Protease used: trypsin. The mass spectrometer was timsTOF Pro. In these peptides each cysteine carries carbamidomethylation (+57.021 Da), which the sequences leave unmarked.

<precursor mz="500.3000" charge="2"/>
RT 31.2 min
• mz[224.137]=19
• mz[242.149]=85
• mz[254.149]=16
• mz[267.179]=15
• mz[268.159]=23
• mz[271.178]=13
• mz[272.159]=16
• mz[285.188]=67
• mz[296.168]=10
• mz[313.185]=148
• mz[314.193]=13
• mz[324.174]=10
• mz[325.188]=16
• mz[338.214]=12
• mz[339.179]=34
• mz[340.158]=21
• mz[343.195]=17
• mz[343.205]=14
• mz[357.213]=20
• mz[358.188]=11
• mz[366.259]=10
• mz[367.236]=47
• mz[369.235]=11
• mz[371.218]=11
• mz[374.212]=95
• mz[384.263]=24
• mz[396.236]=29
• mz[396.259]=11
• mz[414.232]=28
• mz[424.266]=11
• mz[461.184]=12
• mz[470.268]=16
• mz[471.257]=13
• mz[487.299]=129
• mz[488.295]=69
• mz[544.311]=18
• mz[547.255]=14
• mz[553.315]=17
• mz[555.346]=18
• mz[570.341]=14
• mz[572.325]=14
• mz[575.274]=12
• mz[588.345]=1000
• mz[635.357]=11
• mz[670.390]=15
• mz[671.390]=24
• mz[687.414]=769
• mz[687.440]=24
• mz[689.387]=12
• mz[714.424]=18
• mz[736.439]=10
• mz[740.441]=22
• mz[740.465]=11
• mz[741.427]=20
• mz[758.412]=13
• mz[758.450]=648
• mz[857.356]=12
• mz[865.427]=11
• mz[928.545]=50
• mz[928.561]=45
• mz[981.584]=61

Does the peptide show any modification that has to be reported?
No, there is none to report.

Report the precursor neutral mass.
Evaluating 2 × (m/z − 1.00728) gives 998.585 Da.

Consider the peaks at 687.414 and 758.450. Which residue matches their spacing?
Measured gap 71.036 versus residue mass 71.037: a match to alanine (A).

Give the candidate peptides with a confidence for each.
1. AGLAVTLQAR - 0.99

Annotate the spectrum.
374.212 y3; 487.299 y4; 588.345 y5; 687.414 y6; 758.450 y7; 928.561 y9; 242.149 b3; 313.185 b4; 470.268 y4-NH3; 570.341 y5-H2O; 670.390 y6-NH3; 740.441 y7-H2O; 741.427 y7-NH3; 371.218 y7-NH3(2+); 224.137 b3-H2O; 736.439 b8-H2O; 254.149 int. AVT-H2O; 272.159 int. AVT; 325.188 int. TLQ-H2O; 343.195 int. TLQ; 414.232 int. TLQA